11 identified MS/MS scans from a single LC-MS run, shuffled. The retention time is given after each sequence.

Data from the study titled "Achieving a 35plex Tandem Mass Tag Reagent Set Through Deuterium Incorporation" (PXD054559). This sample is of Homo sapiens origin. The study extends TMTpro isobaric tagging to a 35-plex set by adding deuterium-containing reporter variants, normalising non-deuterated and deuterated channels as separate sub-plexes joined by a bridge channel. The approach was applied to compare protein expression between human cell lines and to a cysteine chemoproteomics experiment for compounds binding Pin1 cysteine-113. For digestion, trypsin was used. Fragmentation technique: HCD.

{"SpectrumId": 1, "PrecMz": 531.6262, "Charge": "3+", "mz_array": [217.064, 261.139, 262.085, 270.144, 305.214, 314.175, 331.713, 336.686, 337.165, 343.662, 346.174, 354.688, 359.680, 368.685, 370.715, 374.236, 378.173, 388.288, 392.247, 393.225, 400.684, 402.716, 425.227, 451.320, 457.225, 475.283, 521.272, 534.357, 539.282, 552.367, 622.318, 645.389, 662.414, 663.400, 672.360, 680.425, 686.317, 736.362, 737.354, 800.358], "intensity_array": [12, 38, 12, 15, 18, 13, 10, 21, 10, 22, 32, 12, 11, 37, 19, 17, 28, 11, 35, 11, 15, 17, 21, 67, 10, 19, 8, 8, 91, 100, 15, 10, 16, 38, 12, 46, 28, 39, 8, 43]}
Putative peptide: [TMTpro]-SM[Oxidation]M[Oxidation]NLQTK[TMTpro]
Match confidence: 99%
Could also be: n/a
Assigned peaks:
451.320 → y1
552.367 → y2
680.425 → y3
392.247 → b1
539.282 → b2
686.317 → b3
800.358 → b4
534.357 → y2-H2O
662.414 → y3-H2O
663.400 → y3-NH3
331.713 → y3-H2O(2+)
475.283 → b2-CH4SO
521.272 → b2-H2O
622.318 → b3-CH4SO
736.362 → b4-CH4SO
262.085 → int. M[Oxidation]N
305.214 → intact tag
RT: 17.5 min

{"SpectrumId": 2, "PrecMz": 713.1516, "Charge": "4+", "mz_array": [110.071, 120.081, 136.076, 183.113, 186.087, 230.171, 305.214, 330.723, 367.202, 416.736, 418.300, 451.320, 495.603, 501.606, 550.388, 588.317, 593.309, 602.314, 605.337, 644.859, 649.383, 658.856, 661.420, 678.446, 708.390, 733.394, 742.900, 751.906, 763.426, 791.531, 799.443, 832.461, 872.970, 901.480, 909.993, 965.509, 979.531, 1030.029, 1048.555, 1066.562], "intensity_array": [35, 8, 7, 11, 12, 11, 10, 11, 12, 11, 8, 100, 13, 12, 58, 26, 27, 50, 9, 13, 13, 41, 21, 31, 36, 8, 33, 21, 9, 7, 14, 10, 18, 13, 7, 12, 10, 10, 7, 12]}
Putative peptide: [TMTpro]-YHQVFSHIVSLEGQEIQVK[TMTpro]
Match confidence: 99%
Could also be: n/a
Assigned peaks:
451.320 → y1
550.388 → y2
678.446 → y3
791.531 → y4
605.337 → b2
733.394 → b3
367.202 → b3(2+)
832.461 → b4
416.736 → b4(2+)
979.531 → b5
1066.562 → b6
602.314 → b7(2+)
658.856 → b8(2+)
708.390 → b9(2+)
751.906 → b10(2+)
501.606 → b10(3+)
872.970 → b12(2+)
901.480 → b13(2+)
965.509 → b14(2+)
1030.029 → b15(2+)
661.420 → y3-NH3
1048.555 → b6-H2O
593.309 → b7-H2O(2+)
742.900 → b10-H2O(2+)
799.443 → b11-H2O(2+)
186.087 → int. GQ
110.071 → H immonium
120.081 → F immonium
136.076 → Y immonium
305.214 → intact tag
RT: 70.8 min

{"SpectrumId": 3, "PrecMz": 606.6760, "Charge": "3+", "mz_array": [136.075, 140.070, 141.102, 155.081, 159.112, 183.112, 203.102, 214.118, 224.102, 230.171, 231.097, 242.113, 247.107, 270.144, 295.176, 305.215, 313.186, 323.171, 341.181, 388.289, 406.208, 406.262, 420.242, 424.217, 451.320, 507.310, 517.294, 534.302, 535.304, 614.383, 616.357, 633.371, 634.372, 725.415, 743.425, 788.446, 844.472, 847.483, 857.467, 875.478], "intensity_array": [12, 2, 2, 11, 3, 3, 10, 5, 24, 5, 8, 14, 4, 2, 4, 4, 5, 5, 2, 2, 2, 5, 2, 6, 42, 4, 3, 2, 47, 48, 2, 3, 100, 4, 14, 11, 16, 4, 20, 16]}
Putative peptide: [TMTpro]-TEVPGSVTEYK[TMTpro]
Match confidence: 99%
Could also be: n/a
Assigned peaks:
451.320 → y1
614.383 → y2
743.425 → y3
844.472 → y4
406.262 → b1
535.304 → b2
634.372 → b3
788.446 → b5
875.478 → b6
725.415 → y3-H2O
517.294 → b2-H2O
616.357 → b3-H2O
857.467 → b6-H2O
507.310 → a2
847.483 → a6
155.081 → int. PG
203.102 → int. TE-CO
224.102 → int. PGS-H2O
231.097 → int. TE
242.113 → int. PGS
341.181 → int. VPGS
136.075 → Y immonium
305.215 → intact tag
RT: 41.7 min

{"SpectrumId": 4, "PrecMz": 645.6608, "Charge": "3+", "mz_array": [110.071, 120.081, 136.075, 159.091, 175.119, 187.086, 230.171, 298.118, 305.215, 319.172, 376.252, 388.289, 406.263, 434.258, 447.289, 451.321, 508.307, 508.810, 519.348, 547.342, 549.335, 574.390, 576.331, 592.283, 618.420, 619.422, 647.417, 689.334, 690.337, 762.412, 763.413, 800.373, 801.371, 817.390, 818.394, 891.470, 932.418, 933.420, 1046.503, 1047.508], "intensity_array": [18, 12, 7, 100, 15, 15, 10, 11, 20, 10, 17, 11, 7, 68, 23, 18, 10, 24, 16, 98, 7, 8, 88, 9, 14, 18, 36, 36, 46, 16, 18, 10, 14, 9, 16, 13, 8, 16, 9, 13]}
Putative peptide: [TMTpro]-AAEWQLDQPSWSGR
Match confidence: 99%
Could also be: n/a
Assigned peaks:
175.119 → y1
319.172 → y3
592.283 → y5
689.334 → y6
817.390 → y7
932.418 → y8
376.252 → b1
447.289 → b2
576.331 → b3
762.412 → b4
800.373 → y7-NH3
159.091 → W immonium
305.215 → intact tag
RT: 56.9 min

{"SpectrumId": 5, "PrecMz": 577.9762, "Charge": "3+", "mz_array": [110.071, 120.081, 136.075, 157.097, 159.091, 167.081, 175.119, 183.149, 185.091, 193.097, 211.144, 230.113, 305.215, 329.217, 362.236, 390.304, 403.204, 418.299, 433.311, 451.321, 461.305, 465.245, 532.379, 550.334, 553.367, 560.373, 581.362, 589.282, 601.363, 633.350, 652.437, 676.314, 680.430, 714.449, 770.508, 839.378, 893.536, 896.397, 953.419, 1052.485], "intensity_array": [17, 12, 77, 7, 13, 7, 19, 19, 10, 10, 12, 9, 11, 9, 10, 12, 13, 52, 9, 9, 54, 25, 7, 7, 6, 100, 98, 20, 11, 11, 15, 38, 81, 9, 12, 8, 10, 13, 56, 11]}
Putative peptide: [TMTpro]-IYVVGGYSWNNR
Match confidence: 99%
Could also be: n/a
Assigned peaks:
175.119 → y1
403.204 → y3
589.282 → y4
676.314 → y5
839.378 → y6
896.397 → y7
953.419 → y8
1052.485 → y9
418.299 → b1
581.362 → b2
680.430 → b3
893.536 → b6
390.304 → a1
553.367 → a2
652.437 → a3
157.097 → int. VG
136.075 → Y immonium
159.091 → W immonium
305.215 → intact tag
RT: 62.0 min

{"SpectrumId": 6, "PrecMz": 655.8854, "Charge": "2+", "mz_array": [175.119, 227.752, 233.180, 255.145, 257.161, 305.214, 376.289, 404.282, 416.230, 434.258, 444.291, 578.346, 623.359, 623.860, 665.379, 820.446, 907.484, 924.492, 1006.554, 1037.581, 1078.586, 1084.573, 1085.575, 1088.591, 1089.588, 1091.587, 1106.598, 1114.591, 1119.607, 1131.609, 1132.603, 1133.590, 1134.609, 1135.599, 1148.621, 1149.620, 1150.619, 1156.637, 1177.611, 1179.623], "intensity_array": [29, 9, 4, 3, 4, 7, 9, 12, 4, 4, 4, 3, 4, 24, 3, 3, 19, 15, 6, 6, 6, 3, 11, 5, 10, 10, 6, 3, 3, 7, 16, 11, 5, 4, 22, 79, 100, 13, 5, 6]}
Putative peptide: [TMTpro]-VSSSTTGLVR
Match confidence: 99%
Could also be: n/a
Assigned peaks:
175.119 → y1
444.291 → y4
820.446 → y8
907.484 → y9
404.282 → b1
578.346 → b3
665.379 → b4
924.492 → b7
1037.581 → b8
257.161 → y2-NH3
376.289 → a1
305.214 → intact tag
RT: 23.4 min

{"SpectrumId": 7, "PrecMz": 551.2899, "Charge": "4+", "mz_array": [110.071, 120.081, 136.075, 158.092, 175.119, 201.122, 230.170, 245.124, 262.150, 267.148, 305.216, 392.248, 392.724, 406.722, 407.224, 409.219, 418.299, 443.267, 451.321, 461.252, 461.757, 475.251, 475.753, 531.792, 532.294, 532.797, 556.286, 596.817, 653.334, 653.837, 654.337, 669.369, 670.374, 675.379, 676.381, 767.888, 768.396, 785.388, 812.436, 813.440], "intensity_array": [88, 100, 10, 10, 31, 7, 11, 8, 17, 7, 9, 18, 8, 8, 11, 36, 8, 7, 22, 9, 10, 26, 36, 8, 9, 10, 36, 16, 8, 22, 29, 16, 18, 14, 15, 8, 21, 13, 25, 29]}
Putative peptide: [TMTpro]-SPWHHIENLDLFFSR
Match confidence: 99%
Could also be: n/a
Assigned peaks:
175.119 → y1
262.150 → y2
409.219 → y3
556.286 → y4
669.369 → y5
392.248 → b1
675.379 → b3
812.436 → b4
406.722 → b4(2+)
475.251 → b5(2+)
531.792 → b6(2+)
653.334 → b8(2+)
158.092 → y1-NH3
245.124 → y2-NH3
110.071 → H immonium
120.081 → F immonium
305.216 → intact tag
532.294 → b6(2+) isotope
532.797 → b6(2+) 2nd isotope
RT: 79.4 min

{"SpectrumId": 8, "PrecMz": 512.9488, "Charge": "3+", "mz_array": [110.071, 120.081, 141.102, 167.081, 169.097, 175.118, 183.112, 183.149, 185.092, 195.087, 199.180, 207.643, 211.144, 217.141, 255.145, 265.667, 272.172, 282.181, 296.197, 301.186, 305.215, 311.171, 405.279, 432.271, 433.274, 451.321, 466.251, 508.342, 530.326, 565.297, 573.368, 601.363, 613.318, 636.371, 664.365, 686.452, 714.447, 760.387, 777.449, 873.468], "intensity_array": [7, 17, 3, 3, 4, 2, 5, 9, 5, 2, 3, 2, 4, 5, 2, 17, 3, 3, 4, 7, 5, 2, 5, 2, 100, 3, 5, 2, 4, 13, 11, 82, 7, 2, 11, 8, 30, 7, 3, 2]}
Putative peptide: [TMTpro]-EMVIFFGHPR
Match confidence: 99%
Could also be: n/a
Assigned peaks:
175.118 → y1
272.172 → y2
466.251 → y4
613.318 → y5
760.387 → y6
873.468 → y7
565.297 → b2
664.365 → b3
777.449 → b4
255.145 → y2-NH3
636.371 → a3
110.071 → H immonium
120.081 → F immonium
305.215 → intact tag
RT: 62.2 min

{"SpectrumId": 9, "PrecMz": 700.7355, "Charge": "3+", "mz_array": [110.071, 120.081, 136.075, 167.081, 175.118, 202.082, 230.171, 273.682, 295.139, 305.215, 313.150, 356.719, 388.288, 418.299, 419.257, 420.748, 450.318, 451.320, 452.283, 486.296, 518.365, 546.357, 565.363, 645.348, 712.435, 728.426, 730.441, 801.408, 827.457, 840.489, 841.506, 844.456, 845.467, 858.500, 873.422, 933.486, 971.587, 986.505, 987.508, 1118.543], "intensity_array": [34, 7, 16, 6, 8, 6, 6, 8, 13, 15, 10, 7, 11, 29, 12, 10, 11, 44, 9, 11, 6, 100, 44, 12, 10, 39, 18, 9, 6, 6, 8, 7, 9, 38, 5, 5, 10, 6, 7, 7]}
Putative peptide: [TMTpro]-LQPSQLSSNLYNK[TMTpro]
Match confidence: 99%
Could also be: n/a
Assigned peaks:
451.320 → y1
565.363 → y2
728.426 → y3
841.506 → y4
418.299 → b1
546.357 → b2
730.441 → b4
858.500 → b5
971.587 → b6
712.435 → b4-H2O
840.489 → b5-H2O
518.365 → a2
202.082 → int. SN
295.139 → int. QPS-H2O
313.150 → int. QPS
136.075 → Y immonium
305.215 → intact tag
RT: 58.0 min

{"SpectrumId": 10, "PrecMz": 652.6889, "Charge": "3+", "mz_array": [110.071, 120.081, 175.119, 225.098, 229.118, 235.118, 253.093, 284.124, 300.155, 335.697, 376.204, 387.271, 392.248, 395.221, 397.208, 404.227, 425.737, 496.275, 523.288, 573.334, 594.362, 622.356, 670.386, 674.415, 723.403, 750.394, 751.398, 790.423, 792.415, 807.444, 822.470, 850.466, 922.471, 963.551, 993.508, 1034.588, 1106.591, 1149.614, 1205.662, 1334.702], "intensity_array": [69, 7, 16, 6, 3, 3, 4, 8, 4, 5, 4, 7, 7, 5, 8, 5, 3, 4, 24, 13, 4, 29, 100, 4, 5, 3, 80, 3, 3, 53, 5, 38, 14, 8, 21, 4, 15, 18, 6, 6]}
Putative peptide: [TMTpro]-SMVEVLADHPGELVR
Match confidence: 99%
Could also be: n/a
Assigned peaks:
175.119 → y1
387.271 → y3
573.334 → y5
670.386 → y6
335.697 → y6(2+)
807.444 → y7
404.227 → y7(2+)
922.471 → y8
993.508 → y9
1106.591 → y10
1205.662 → y11
1334.702 → y12
392.248 → b1
523.288 → b2
622.356 → b3
751.398 → b4
850.466 → b5
963.551 → b6
1034.588 → b7
1149.614 → b8
790.423 → y7-NH3
395.221 → y7-H2O(2+)
594.362 → a3
723.403 → a4
822.470 → a5
225.098 → int. DH-CO
229.118 → int. VE
235.118 → int. HP
253.093 → int. DH
284.124 → int. PGE
300.155 → int. LAD
397.208 → int. PGEL
496.275 → int. PGELV
110.071 → H immonium
RT: 63.2 min

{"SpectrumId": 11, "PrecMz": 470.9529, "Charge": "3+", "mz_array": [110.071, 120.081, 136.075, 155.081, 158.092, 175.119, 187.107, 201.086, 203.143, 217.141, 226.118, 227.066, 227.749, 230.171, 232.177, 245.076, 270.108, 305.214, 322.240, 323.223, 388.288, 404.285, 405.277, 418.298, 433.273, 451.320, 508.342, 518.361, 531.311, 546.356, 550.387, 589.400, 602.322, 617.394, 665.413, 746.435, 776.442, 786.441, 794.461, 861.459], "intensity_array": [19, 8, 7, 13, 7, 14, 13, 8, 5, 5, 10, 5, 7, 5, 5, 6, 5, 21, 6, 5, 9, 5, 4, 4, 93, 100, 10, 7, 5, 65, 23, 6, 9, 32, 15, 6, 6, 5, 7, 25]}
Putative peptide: [TMTpro]-QLAEDVK[TMTpro]
Match confidence: 99%
Could also be: n/a
Assigned peaks:
451.320 → y1
550.387 → y2
665.413 → y3
794.461 → y4
433.273 → b1
546.356 → b2
617.394 → b3
746.435 → b4
861.459 → b5
776.442 → y4-H2O
405.277 → a1
518.361 → a2
589.400 → a3
201.086 → int. AE
227.066 → int. ED-H2O
245.076 → int. ED
305.214 → intact tag
RT: 32.0 min